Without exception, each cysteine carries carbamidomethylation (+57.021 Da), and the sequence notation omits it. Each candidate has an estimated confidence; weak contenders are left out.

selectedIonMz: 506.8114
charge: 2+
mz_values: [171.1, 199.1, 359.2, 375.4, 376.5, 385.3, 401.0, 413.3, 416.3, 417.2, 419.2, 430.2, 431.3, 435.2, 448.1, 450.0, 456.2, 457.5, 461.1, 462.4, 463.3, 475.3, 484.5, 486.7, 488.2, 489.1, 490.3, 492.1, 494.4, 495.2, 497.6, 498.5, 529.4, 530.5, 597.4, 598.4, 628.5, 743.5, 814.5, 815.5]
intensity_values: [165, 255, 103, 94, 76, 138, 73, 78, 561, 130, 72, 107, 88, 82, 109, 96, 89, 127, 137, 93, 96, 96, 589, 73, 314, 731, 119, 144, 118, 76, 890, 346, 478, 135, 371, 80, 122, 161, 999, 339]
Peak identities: y3 +ALR = 359.2, y4 +G = 416.3, y5 +L = 529.4, y6 +V = 628.5, y7 +D = 743.5, y8 +A = 814.5, y9(2+) +V = 457.5, b2 +VV = 199.1, b4 +AD = 385.3, b6 +VL = 597.4, a2 = 171.1, p-18(2+) = 497.6, y4 M+1 = 417.2, y5 M+1 = 530.5, b6 M+1 = 598.4, y8 M+1 = 815.5
Best hit: VVADVLGALR
Reliability: 99%
Modifications: none
Elemental formula: C45H81N13O13
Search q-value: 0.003
Neutral mass: 1011.608 Da
Order not fixed by the main ion series: A8-R10

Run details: The study tests whether combining two parallel protein extraction methods, a heat/thaw/phenol/chloroform method and a surfactant-based method, increases the diversity of proteins identified from grassland soil with a well-sequenced metagenome. Soil from a control plot was extracted, and label-free LC-MS/MS was searched against a metagenome-derived database. Experimental condition: organism: uncultivated soil bacteria; material: soil (bacterial protein); setting: grassland soil, untreated control area, 5-10 cm depth. For digestion, trypsin was used. Acquisition was done on LTQ Orbitrap. Fragment masses are of low resolution, good to about 0.5 m/z.